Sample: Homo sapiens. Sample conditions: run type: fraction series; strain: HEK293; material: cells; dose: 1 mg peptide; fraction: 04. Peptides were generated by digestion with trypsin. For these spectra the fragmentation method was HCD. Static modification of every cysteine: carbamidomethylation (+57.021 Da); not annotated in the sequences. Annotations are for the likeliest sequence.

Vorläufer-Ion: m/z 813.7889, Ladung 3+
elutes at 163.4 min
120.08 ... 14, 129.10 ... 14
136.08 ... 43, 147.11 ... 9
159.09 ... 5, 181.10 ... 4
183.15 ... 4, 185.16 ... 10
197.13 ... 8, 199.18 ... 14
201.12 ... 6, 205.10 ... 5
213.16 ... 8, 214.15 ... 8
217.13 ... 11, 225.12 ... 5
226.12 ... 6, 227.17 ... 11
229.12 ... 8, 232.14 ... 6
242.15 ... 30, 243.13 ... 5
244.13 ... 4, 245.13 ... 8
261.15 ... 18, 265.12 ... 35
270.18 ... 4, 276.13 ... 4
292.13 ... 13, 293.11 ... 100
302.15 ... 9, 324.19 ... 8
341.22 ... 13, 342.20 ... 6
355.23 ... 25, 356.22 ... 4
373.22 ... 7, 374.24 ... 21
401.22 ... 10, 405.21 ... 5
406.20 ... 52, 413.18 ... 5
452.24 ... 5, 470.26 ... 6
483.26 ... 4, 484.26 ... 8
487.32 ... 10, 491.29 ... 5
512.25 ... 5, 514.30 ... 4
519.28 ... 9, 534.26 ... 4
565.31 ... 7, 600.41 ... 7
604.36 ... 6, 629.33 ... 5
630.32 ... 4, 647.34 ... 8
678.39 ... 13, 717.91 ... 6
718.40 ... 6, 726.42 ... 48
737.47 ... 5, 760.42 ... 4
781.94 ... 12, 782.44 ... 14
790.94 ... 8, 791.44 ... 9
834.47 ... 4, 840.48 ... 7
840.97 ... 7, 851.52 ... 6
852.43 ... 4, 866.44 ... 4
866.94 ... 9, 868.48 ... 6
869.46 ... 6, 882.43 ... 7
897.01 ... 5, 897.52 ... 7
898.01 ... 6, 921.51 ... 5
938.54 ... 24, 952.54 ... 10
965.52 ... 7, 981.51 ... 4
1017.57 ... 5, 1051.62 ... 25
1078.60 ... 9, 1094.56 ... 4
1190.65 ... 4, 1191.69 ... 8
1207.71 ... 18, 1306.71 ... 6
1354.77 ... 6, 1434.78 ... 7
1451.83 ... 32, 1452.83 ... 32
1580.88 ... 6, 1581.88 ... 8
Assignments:
ion	m/z
y1	147.11
y2	261.15
y3	374.24
y4	487.32
y5	600.41
y6	737.47
y8	938.54
y9	1051.62
y11	1207.71
y11²⁺	604.36
y12	1354.77
y13	1451.83
y13²⁺	726.42
y14	1580.88
y14²⁺	790.94
y15²⁺	840.48
y16²⁺	897.01
b2	293.11
b3	406.20
b4	519.28
b5	647.34
b6	760.42
y1-H2O	129.10
y2-NH3	244.13
y8-NH3	921.51
y13-NH3²⁺	717.91
y14-H2O²⁺	781.94
y17-NH3²⁺	952.54
b5-H2O	629.33
b5-NH3	630.32
a2	265.12
a4	491.29
LV-CO internal	185.16
LL-CO internal	199.18
IS internal	201.12
FG internal	205.10
LV internal	213.16
LQ-CO internal	214.15
PF-CO internal	217.13
LL internal	227.17
VE internal	229.12
LQ internal	242.15
PF internal	245.13
GVI internal	270.18
PFG internal	302.15
LVE-H2O internal	324.19
QLV internal	341.22
LVE internal	342.20
LLQ internal	355.23
PFGV internal	401.22
QLVE internal	470.26
PFGVI internal	514.30
imm. F	120.08
imm. Y	136.08
y14-H2O²⁺ isotope	782.44
y14²⁺ isotope	791.44
y15²⁺ isotope	840.97
y16²⁺ isotope	897.52
y13 isotope	1452.83
y14 isotope	1581.88
Ranking:
  YQ[Deamidated]LLQLVEPFGVISNHLILNK: very strong, 99%
PTMs: deamidation on Q2; Theoretical neutral mass: 2438.3573 Da; Error: -5.1 ppm; Bonds covered: 17 of 20; Protein: Matrin-3 (MATR3, P43243); Residues: 413-433; Protein's organism: Homo sapiens